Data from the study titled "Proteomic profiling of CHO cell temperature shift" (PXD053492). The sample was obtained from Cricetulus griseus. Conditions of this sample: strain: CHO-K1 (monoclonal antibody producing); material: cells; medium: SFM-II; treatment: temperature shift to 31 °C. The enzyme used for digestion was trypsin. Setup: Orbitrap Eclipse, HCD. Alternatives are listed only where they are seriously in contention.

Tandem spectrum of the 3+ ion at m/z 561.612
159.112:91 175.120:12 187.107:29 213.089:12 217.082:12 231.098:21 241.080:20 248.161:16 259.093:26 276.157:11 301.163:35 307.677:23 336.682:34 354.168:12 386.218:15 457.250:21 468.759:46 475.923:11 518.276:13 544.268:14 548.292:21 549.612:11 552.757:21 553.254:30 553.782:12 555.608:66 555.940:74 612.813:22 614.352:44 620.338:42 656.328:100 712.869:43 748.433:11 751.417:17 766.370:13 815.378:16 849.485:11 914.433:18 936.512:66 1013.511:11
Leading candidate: EELSESEKHPQIEK (0.99)
Mods: none | Theoretical neutral mass: 1681.8159 Da | Bonds covered: 7 of 13 | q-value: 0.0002 | Measured neutral mass: 1681.814 Da
Labelled peaks:
* 217.082 = int(SE)
* 231.098 = a2
* 241.080 = b2-H2O
* 259.093 = b2
* 276.157 = y2
* 307.677 = y5++
* 354.168 = b3-H2O
* 548.292 = y9++
* 555.608 = prec-H2O+++
* 555.940 = prec-NH3+++
* 612.813 = y10++
* 614.352 = y5
* 656.328 = y11++
* 712.869 = y12++
* 751.417 = y6